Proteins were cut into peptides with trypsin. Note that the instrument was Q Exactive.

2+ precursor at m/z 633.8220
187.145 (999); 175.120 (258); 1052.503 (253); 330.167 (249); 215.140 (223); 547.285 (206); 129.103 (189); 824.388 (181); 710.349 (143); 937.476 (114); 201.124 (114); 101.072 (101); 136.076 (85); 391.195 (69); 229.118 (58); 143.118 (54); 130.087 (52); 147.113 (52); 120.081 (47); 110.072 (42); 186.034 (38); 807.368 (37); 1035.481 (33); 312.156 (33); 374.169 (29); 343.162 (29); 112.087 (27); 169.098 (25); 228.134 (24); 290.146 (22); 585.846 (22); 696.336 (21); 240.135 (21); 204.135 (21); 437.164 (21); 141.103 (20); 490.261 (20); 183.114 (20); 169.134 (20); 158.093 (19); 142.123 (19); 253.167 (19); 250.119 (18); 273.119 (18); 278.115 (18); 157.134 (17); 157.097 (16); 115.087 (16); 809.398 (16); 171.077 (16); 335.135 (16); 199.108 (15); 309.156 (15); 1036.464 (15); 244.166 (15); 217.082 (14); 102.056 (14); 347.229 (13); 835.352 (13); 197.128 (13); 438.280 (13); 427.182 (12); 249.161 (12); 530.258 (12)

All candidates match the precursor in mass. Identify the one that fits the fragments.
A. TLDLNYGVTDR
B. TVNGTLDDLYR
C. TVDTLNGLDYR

TLDLNYGVTDR, candidate A. Per candidate, the matched b and y ions number 11 for A, 2 for B and 3 for C.

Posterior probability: 0.99
Peak labels: R-NH3 immonium (112.087) | internal GV-CO (129.103) | Y immonium (136.076) | internal GV (157.097) | y1-NH3+ (158.093) | y1+ (175.120) | internal VT-H2O (183.114) | a2+ (187.145) | b2-H2O+ (197.128) | internal VT (201.124) | b2+ (215.140) | internal TD (217.082) | internal LN (228.134) | internal LD (229.118) | internal NY-CO (250.119) | y2-NH3+ (273.119) | internal NY (278.115) | y2+ (290.146) | b3-H2O+ (312.156) | b3+ (330.167) | internal NYG (335.135) | internal DLN (343.162) | y3-NH3+ (374.169) | y3+ (391.195) | y4+ (490.261) | y5-NH3+ (530.258) | y5+ (547.285) | y6+ (710.349) | y7-NH3+ (807.368) | y7+ (824.388) | y8+ (937.476) | y9-NH3+ (1035.481) | y9+ (1052.503)